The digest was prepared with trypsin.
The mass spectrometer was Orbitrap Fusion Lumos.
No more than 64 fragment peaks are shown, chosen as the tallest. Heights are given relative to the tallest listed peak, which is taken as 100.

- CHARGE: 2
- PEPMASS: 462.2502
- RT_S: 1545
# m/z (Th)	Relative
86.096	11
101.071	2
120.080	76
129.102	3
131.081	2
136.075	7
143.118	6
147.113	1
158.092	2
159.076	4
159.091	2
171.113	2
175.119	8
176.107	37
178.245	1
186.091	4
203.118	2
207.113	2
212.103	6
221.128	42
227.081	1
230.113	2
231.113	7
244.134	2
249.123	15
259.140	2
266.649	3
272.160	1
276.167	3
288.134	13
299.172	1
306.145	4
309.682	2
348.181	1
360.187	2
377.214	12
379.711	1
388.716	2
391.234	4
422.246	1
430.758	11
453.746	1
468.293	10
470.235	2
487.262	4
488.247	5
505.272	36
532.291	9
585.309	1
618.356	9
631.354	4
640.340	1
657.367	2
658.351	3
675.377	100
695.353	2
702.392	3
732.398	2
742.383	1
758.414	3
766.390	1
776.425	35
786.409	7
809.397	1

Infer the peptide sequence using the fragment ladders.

With a charge of 2+, the precursor at m/z 462.2502 amounts to 922.486 Da as a neutral molecule.

Reading from the C-terminal end, the y series starts at water plus a proton (19.018):
y1 175.119: +156.101 = R
y2 276.167: +101.048 = T
y3 377.214: +101.047 = T
y4 505.272: +128.058 = Q
y5 618.356: +113.084 = L/I
y6 675.377: +57.021 = G
y7 776.425: +101.048 = T
Spacing between the final y ion and MH+: 147.07 = F

b series, read from the N-terminus, starting from a proton (1.007):
b2 249.123: +248.116 = a mass that would fit F + T
b3 306.145: +57.022 = G

The match is the peptide FTGIQTTR. Its calculated mass is 922.487 Da. The ladders do not distinguish L from I.

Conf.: 99%
Ion assignments:
675.377: y6
120.080: immonium F
221.128: a2
505.272: y4
776.425: y7
249.123: b2
288.134: b3-H2O
377.214: y3
86.096: immonium L/I
618.356: y5
175.119: y1
231.113: b2-H2O
143.118: int GI-CO
212.103: int QT-H2O
488.247: y4-NH3
487.262: y4-H2O
159.076: int TG
306.145: b3
758.414: y7-H2O
276.167: y2
658.351: y6-NH3
360.187: y3-NH3
171.113: int GI
131.081: int TG-CO
101.071: immonium Q
158.092: y1-NH3
259.140: y2-NH3
657.367: y6-H2O
388.716: y7(2+)
230.113: int QT
244.134: y4-H2O(2+)
309.682: y5(2+)
299.172: int GIQ
272.160: int TGI
379.711: y7-H2O(2+)